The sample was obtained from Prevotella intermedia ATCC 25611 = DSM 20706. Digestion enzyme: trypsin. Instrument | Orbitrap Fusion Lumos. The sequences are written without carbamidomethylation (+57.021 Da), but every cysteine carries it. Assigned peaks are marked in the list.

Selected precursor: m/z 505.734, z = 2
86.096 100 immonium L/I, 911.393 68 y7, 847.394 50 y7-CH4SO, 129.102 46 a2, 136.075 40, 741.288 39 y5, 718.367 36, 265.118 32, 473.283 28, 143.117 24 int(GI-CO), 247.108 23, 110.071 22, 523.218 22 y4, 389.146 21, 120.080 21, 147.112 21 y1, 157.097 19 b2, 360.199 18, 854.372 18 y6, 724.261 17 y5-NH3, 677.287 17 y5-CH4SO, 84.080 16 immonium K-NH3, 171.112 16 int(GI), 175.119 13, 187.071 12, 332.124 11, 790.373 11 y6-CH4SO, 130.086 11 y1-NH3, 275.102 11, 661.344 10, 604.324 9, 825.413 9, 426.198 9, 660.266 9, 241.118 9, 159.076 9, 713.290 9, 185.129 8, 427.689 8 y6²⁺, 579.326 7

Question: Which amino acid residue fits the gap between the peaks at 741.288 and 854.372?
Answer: Here the gap is 113.084, a match for leucine or isoleucine (L/I) with its residue mass of 113.084.

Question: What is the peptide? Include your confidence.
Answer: VGIW(+31.99)NM(+15.99)DK
Estimated confidence: high

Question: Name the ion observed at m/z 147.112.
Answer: The peak at m/z 147.112 is the ion y1, which here means the last residue (K), charge 1+.